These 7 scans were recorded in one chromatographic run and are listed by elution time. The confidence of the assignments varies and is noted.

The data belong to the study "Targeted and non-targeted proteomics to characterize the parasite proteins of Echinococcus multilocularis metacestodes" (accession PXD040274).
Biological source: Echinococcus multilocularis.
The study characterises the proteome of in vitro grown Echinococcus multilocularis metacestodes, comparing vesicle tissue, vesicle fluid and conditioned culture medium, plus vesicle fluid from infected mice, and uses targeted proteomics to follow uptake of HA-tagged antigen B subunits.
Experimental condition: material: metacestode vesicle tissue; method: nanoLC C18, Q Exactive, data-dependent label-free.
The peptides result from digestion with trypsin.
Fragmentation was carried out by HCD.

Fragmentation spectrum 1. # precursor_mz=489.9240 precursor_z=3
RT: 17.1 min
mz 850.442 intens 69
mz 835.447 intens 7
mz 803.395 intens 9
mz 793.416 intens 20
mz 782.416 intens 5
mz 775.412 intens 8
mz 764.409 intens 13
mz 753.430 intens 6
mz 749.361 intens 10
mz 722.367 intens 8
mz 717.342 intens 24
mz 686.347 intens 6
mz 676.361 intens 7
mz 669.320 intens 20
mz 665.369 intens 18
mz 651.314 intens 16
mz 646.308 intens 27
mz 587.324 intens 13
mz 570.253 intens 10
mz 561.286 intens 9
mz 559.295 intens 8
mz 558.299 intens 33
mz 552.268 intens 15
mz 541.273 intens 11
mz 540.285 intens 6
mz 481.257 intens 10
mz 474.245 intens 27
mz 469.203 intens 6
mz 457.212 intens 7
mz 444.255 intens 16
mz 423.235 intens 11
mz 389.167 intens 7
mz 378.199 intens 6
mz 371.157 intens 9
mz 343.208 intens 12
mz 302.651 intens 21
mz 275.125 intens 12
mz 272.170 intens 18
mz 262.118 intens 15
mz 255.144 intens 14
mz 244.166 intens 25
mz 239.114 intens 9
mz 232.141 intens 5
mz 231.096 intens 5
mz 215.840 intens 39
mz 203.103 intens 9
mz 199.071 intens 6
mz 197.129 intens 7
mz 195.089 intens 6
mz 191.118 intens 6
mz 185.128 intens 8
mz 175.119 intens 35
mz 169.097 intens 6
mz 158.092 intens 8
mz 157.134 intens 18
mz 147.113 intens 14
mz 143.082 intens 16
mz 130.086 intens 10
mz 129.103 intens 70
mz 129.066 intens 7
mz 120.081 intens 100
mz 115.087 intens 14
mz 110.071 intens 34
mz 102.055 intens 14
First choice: TETHTVLQNTAPR (confidence 0.99)
Explained intensity: 27% | Order not shown by the fragments: T1-E2, T3-H4
Peak annotations:
102.055  immonium E
110.071  immonium H
158.092  y1-NH3
175.119  y1
203.103  a2
231.096  b2
255.144  y2-NH3
272.170  y2
343.208  y3
444.255  y4
469.203  b4
540.285  y5-H2O
541.273  y5-NH3
558.299  y5
570.253  b5
651.314  b6-H2O
669.320  b6
686.347  y6
782.416  b7
Probable co-eluting peptide: HHNFESEINANR [z=3] - b2 275.125, b3 389.167, y4 474.245, y5 587.324, y7 803.395

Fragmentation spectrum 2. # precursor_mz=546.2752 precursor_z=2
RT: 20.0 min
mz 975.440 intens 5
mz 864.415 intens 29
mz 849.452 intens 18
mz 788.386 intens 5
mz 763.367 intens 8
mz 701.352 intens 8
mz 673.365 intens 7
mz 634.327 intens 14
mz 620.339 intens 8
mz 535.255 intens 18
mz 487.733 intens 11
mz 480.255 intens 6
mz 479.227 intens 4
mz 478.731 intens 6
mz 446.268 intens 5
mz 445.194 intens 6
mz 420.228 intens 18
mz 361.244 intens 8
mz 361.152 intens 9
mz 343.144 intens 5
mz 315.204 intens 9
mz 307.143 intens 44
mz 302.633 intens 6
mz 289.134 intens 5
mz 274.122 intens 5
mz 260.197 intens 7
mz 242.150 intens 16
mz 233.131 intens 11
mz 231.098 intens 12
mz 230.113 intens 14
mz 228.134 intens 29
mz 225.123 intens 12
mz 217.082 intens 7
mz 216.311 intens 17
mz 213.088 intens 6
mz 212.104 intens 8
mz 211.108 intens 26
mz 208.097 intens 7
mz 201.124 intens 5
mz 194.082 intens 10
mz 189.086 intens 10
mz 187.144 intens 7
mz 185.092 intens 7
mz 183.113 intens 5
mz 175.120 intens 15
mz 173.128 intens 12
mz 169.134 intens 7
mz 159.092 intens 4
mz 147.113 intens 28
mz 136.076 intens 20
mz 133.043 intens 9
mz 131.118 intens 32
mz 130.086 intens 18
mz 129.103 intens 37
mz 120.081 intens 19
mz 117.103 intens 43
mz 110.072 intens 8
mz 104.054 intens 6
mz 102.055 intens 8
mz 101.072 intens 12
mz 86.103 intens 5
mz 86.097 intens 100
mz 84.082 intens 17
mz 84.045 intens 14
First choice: VQTEVDLC[Carbamidomethyl]K (confidence 0.99)
Explained intensity: 51% | Order not shown by the fragments: V1-Q2
Peak annotations:
84.045  immonium E-H2O
84.082  immonium K-NH3
86.097  immonium L/I
101.072  immonium Q
102.055  immonium E
129.103  y1-H2O
130.086  y1-NH3
133.043  immonium C(cam)
147.113  y1
211.108  b2-NH3
228.134  b2
289.134  y2-H2O
307.143  y2
420.228  y3
445.194  internal TEVD
487.733  y8-H2O^2
535.255  y4
634.327  y5
763.367  y6
864.415  y7
975.440  y8-NH3

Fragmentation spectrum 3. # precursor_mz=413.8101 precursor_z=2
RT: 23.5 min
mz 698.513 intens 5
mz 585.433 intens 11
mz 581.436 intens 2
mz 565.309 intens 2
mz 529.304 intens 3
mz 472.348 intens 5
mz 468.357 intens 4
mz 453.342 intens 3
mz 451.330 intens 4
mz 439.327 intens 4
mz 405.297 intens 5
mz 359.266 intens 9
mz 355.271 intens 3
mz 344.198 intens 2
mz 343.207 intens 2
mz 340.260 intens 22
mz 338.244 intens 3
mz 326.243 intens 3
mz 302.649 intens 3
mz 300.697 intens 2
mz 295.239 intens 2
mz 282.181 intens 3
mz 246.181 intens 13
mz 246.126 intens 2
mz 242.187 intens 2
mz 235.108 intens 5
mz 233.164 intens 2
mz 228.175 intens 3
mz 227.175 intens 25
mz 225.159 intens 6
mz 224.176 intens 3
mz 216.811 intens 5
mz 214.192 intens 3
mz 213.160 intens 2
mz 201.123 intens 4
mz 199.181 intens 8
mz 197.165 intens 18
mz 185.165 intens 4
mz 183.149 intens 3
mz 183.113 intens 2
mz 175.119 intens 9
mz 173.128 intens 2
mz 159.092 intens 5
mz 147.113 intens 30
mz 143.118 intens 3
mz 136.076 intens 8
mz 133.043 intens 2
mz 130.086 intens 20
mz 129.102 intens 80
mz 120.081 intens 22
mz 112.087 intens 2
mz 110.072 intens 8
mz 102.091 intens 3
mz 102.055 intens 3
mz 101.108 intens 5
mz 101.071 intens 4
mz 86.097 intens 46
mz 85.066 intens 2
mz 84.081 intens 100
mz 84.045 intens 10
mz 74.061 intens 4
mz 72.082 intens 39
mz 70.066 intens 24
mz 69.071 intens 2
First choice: KIIILVK (confidence 0.99)
Explained intensity: 67% | Order not shown by the fragments: none
Peak annotations:
72.082  immonium V
84.081  immonium K-NH3
86.097  immonium L/I
101.108  a1
129.102  y1-H2O
130.086  y1-NH3
147.113  y1
214.192  a2
224.176  b2-H2O
225.159  b2-NH3
242.187  b2
246.181  y2
326.243  internal ILV
338.244  b3-NH3
340.260  internal III
355.271  b3
359.266  y3
405.297  precursor-NH3^2
439.327  internal IILV
451.330  b4-NH3
453.342  internal IIIL
468.357  b4
472.348  y4
581.436  b5
585.433  y5
698.513  y6

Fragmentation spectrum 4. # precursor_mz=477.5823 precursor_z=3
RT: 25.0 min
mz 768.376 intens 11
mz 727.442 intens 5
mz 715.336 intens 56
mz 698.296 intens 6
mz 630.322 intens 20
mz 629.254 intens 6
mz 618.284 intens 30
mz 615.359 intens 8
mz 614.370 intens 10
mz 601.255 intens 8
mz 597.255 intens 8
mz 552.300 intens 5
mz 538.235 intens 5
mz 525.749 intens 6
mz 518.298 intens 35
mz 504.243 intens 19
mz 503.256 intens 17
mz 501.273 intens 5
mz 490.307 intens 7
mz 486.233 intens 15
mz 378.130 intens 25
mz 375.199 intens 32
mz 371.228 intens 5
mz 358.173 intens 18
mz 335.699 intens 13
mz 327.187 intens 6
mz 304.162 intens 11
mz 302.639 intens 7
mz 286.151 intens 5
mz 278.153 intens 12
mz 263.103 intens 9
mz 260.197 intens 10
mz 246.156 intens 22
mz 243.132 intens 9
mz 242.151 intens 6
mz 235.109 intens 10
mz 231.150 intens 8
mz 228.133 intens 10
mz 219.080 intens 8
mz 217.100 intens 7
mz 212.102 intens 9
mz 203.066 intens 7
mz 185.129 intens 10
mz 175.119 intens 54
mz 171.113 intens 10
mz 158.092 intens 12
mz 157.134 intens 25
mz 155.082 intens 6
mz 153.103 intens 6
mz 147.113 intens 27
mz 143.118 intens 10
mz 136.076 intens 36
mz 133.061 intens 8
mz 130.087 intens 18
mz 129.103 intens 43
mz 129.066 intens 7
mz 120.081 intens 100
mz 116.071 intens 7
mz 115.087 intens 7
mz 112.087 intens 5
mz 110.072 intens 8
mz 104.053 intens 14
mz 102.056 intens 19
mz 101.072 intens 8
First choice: KIEFPTPNEEAR (confidence 0.99)
Explained intensity: 47% | Order not shown by the fragments: K1-E3, P5-T6
Peak annotations:
102.056  immonium E
112.087  immonium R-NH3
120.081  immonium F
158.092  y1-NH3
175.119  y1
212.102  internal PN
243.132  internal IE
246.156  y2
358.173  y6^2
371.228  b3
375.199  y3
486.233  y4-H2O
490.307  a4
501.273  b4-NH3
504.243  y4
518.298  b4
601.255  y5-NH3
618.284  y5
715.336  y6

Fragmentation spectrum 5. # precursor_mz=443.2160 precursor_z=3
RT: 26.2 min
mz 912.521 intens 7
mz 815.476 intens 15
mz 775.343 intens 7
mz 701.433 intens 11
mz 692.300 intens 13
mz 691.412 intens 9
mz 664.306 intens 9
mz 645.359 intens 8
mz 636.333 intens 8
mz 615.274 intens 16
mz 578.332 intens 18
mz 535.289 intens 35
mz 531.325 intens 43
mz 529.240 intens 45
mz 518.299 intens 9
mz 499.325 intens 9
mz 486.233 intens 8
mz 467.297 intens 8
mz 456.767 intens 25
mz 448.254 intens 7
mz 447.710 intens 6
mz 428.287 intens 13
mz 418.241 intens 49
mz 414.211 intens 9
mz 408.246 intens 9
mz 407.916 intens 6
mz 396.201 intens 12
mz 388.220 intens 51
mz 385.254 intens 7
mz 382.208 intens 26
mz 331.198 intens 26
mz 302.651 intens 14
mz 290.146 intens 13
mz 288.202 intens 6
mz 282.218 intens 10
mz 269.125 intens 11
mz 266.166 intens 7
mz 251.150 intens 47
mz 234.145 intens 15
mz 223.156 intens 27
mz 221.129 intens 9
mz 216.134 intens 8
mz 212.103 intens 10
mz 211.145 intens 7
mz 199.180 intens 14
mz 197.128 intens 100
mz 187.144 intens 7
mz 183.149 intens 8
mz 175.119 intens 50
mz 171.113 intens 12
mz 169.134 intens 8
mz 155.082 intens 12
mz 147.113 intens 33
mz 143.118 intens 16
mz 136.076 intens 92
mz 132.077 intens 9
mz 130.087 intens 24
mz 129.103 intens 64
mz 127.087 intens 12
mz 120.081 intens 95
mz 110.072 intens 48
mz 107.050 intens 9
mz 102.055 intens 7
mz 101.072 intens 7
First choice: HLYDYTFGPSK (confidence 0.99)
Explained intensity: 52% | Order not shown by the fragments: H1-L2
Peak annotations:
110.072  immonium H
120.081  immonium F
127.087  internal GP-CO
129.103  y1-H2O
130.087  y1-NH3
136.076  immonium Y
147.113  y1
155.082  internal GP
216.134  y2-H2O
223.156  a2
234.145  y2
251.150  b2
331.198  y3
388.220  y4
396.201  b3-H2O
414.211  b3
529.240  b4
535.289  y5
636.333  y6
664.306  a5
692.300  b5
775.343  b6-H2O

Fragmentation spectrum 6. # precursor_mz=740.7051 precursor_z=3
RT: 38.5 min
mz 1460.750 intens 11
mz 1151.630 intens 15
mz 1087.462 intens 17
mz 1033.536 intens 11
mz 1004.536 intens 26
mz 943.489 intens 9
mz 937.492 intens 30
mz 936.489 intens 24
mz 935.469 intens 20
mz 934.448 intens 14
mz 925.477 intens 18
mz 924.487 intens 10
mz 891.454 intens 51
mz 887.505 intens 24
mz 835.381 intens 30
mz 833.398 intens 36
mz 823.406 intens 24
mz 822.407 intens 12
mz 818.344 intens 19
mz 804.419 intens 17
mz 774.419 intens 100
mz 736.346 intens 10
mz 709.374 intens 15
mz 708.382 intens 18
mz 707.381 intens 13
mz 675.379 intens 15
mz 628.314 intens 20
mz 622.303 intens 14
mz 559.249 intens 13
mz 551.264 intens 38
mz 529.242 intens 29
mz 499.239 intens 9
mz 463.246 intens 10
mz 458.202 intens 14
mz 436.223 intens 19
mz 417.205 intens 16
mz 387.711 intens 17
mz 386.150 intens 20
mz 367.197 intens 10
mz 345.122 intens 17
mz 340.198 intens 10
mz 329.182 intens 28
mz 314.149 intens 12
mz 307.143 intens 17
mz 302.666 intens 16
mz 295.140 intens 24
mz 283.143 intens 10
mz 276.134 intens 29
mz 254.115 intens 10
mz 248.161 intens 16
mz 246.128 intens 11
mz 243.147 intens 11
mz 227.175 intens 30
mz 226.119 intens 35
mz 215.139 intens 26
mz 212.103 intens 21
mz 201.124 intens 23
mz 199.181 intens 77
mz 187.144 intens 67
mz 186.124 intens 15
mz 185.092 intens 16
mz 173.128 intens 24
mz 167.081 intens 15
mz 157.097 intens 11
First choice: IGYAGNMQPQC[Carbamidomethyl]IIPSC[Carbamidomethyl]IAVK (confidence 0.60) or something else (confidence 0.40)
Peak annotations:
387.711  y7^2
559.249  b6-NH3
774.419  y7
818.344  b8-NH3
835.381  b8
887.505  y8
935.469  y17-NH3^2
Probable co-eluting peptide: SPSLWEEEEVVTPNAPFC[Carbamidomethyl]K [z=3] - b2 185.092, y2 307.143, y4 551.264, y5 622.303, y6 736.346, y7 833.398, y8 934.448, b9 1087.462

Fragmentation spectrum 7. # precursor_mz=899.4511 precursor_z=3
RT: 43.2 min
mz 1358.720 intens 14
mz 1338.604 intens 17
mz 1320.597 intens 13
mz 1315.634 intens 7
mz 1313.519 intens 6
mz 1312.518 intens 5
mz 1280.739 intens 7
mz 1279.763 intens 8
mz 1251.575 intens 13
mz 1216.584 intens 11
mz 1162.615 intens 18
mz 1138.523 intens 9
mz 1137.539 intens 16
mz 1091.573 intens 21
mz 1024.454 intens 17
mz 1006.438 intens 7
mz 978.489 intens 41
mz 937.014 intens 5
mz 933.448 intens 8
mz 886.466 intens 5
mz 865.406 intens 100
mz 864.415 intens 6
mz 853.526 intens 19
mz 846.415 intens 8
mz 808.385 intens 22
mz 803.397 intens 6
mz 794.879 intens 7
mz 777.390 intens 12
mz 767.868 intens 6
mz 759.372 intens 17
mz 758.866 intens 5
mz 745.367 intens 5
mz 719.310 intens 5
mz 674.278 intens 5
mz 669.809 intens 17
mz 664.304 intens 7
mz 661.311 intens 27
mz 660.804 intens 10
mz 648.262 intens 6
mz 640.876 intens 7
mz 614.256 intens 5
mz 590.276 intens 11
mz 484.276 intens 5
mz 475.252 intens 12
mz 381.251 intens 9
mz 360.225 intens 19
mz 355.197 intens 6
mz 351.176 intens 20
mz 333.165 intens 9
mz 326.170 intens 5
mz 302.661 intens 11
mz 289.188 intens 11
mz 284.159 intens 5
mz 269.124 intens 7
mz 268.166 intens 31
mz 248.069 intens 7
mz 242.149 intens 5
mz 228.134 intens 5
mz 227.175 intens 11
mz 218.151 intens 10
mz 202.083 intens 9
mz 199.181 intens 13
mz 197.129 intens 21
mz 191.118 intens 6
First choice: NVHPESISC[Carbamidomethyl]INSPVALLGFADDAAAK (confidence 0.99)
Explained intensity: 80% | Order not shown by the fragments: N1-H3, P4-S6, P13-V14, A25-K26
Peak annotations:
197.129  internal PV
199.181  internal LL-CO
202.083  internal NS
218.151  y2
227.175  internal LL
228.134  internal IN
248.069  internal SC[Carbamidomethyl]
268.166  internal PVA
284.159  internal SPV
289.188  y3
333.165  b3-H2O
351.176  b3
355.197  internal SPVA
360.225  y4
381.251  internal PVAL
475.252  y5
590.276  y6
660.804  b12-H2O^2
661.311  y7
664.304  b6
669.809  b12^2
674.278  internal PESISC[Carbamidomethyl]
758.866  b14-H2O^2
759.372  b7-H2O
767.868  b14^2
777.390  b7
794.879  b15-NH3^2
803.397  b15^2
808.385  y8
846.415  b8-H2O
864.415  b8
865.406  y9
978.489  y10
1006.438  b9-H2O
1024.454  b9
1091.573  y11
1137.539  b10
1162.615  y12
1251.575  b11
1320.597  b12-H2O
1338.604  b12
1358.720  y14